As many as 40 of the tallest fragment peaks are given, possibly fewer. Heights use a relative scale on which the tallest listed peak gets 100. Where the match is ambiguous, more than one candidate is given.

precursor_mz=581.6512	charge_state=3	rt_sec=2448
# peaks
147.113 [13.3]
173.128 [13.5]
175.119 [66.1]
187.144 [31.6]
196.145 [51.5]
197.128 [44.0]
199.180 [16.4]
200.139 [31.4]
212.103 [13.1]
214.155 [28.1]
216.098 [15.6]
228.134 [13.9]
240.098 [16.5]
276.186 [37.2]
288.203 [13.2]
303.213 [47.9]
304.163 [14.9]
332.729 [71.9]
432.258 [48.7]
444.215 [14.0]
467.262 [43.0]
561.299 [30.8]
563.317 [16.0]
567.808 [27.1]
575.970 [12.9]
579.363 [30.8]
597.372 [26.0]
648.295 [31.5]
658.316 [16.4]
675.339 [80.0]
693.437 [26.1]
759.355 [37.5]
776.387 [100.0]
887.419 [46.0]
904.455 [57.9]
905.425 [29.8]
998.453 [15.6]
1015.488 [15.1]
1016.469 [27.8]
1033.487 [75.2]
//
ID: QIKNLIEQTNEERK
Confidence in the match: 0.99
Alternative assignments: none
Modified residues: none
Monoisotopic mass: 1741.9323 Da
Precursor mass error: -0.3 ppm
Neutral mass: 1741.932 Da
Stretches of unproven order: Q1-L5
Explained peaks: 147.113 = y1, 303.213 = y2, 432.258 = y3, 561.299 = y4, 675.339 = y5, 776.387 = y6, 904.455 = y7, 1033.487 = y8, 597.372 = b5, 658.316 = y5-NH3, 759.355 = y6-NH3, 887.419 = y7-NH3, 444.215 = y7-NH3^2, 1015.488 = y8-H2O, 1016.469 = y8-NH3, 467.262 = b4-NH3, 579.363 = b5-H2O, 693.437 = b6-NH3, 214.155 = a2, 575.970 = precursor-NH3^3, 200.139 = int. NL-CO, 216.098 = int. TN, 228.134 = int. NL

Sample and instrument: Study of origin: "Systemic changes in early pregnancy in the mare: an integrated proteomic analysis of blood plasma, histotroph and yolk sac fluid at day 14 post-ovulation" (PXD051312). Organism(s): Equus caballus. Protease: trypsin. Ion dissociation was performed by HCD.